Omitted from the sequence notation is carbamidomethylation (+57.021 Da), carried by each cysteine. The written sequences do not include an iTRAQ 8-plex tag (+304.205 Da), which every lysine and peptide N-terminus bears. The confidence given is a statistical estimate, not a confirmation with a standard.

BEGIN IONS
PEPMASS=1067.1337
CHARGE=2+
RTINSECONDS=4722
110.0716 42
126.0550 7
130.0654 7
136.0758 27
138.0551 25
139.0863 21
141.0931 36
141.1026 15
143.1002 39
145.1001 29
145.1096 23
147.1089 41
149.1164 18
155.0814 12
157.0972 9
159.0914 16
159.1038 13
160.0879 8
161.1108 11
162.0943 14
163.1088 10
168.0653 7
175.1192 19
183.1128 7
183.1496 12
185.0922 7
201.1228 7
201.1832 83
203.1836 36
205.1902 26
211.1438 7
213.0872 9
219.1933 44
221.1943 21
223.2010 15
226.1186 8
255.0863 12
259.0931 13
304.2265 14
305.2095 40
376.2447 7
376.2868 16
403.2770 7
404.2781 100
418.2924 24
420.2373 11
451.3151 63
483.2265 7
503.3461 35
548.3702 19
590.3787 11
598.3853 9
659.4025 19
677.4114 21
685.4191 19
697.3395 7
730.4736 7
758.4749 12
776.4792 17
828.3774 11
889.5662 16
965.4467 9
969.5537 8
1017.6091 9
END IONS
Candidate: VVSSVLQFGNISFK (confident)
Cleavages seen: 11 of 13
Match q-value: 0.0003
From protein: Myosin-10 (MYH10, P35580)
Protein positions: 349-362
Protein's organism: Homo sapiens
Precursor neutral mass: 2132.253 Da
Stretches of unproven order: G9-I11
Fragment assignments: b1 = 404.2781; y1 = 451.3151; whole tag = 305.2095; b2 = 503.3461; b4 = 677.4114; y3 = 685.4191; b4-18 = 659.4025; b5 = 776.4792; a1 = 376.2868; b6 = 889.5662; b5-18 = 758.4749; b3 = 590.3787; y2 = 598.3853; b7 = 1017.6091; y6 = 969.5537

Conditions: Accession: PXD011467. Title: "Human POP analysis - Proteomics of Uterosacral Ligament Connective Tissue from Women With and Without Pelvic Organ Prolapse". Species sampled: Homo sapiens. Conditions of this sample: material: uterosacral ligament connective tissue. The proteins underwent trypsin digestion. The instrument in this experiment was Q Exactive.